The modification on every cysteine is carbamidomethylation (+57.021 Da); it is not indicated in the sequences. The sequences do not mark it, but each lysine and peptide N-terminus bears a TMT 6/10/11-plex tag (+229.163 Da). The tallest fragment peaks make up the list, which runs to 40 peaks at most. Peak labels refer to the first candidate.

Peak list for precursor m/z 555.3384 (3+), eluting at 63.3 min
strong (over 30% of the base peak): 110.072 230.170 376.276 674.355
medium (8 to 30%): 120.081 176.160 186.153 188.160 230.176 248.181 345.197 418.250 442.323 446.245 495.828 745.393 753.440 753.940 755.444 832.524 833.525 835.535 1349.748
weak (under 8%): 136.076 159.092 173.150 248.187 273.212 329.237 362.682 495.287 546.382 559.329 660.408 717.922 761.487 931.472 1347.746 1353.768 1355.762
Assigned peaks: 159.092 immonium W, 230.170 tag ion, 345.197 b1, 376.276 y1, 418.250 a2, 446.245 b2, 495.828 y4^2, 559.329 b3, 660.408 y7^2, 674.355 b4, 745.393 b5, 931.472 b6
Leading candidate: DTLDAWKK [0.99]
Modified residues: only the fixed ones
Chemical formula: C68[13C]12H129N14[15N]3O20
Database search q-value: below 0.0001
Protein: DnaJ homolog subfamily C member 13 (DNAJC13, O75165)
Taxon: Homo sapiens
Measured neutral mass: 1662.993 Da

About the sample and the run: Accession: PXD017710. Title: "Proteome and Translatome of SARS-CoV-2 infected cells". The sample analysed here came from Homo sapiens. Sample conditions: run type: fraction series; material: cells; fraction: 6. The proteins had been digested by trypsin. Run on Q Exactive HF, fragmented with HCD.